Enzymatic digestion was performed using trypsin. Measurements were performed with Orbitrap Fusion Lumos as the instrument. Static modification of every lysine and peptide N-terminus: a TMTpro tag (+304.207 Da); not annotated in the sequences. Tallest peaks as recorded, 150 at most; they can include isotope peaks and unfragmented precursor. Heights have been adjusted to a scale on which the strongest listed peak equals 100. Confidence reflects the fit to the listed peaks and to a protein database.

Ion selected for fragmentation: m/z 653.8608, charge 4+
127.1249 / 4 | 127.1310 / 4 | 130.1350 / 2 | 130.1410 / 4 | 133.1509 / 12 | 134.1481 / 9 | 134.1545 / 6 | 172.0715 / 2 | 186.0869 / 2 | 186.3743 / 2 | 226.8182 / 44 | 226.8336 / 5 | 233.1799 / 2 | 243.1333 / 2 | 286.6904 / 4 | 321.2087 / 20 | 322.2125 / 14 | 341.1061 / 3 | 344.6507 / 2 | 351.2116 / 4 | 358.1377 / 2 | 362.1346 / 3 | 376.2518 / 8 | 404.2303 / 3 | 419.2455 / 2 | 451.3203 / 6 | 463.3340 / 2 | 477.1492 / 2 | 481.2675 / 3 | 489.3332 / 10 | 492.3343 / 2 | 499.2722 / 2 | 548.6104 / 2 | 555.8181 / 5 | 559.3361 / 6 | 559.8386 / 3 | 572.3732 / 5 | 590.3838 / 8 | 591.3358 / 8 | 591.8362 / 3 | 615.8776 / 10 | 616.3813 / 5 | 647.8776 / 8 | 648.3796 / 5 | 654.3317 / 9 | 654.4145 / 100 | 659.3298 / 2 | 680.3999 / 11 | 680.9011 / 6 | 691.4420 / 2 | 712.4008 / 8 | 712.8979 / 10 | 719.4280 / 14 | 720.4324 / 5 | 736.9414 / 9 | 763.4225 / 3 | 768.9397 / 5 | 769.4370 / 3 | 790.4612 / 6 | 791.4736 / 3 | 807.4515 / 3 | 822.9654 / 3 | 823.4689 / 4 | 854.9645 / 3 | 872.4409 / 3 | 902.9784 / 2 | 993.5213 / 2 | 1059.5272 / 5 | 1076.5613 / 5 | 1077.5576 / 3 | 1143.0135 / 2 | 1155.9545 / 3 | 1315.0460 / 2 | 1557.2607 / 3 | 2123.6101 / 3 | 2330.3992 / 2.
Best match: ALTEANGDIELAIENM(ox)RK (almost certain)
Mods: oxidation on M16; Monoisotopic mass: 2611.4136 Da; Share of listed intensity explained: 47%; Bonds covered: 13 of 17; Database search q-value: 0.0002; Measured neutral mass: 2611.414 Da; Order not fixed by the main ion series: G7-D8, E14-R17
Labelled peaks: 127.1249 is reporter, 127.1310 is reporter, 130.1350 is reporter, 130.1410 is reporter, 133.1509 is reporter, 134.1481 is reporter, 134.1545 is reporter, 358.1377 is ANGD internal, 376.2518 is b(1), 451.3203 is y(1), 489.3332 is b(2), 499.2722 is y(5)++, 555.8181 is y(6)++, 559.3361 is y(7)-CH4SO++, 559.8386 is y(7)-CH4SO++ isotope, 572.3732 is b(3)-H2O, 590.3838 is b(3), 591.3358 is y(7)++, 591.8362 is y(7)++ isotope, 615.8776 is y(8)-CH4SO++, 616.3813 is y(8)-CH4SO++ isotope, 647.8776 is y(8)++, 648.3796 is y(8)++ isotope, 680.3999 is y(9)-CH4SO++, 680.9011 is y(9)-CH4SO++ isotope, 712.4008 is y(9)++, 712.8979 is y(9)++ isotope, 719.4280 is b(4), 720.4324 is b(4) isotope, 736.9414 is y(10)-CH4SO++, 768.9397 is y(10)++, 769.4370 is y(10)++ isotope, 790.4612 is b(5), 822.9654 is y(12)-CH4SO++, 823.4689 is y(12)-CH4SO++ isotope, 854.9645 is y(12)++, 902.9784 is y(13)-H2O++, 1059.5272 is b(8)-NH3, 1076.5613 is b(8), 1077.5576 is b(8) isotope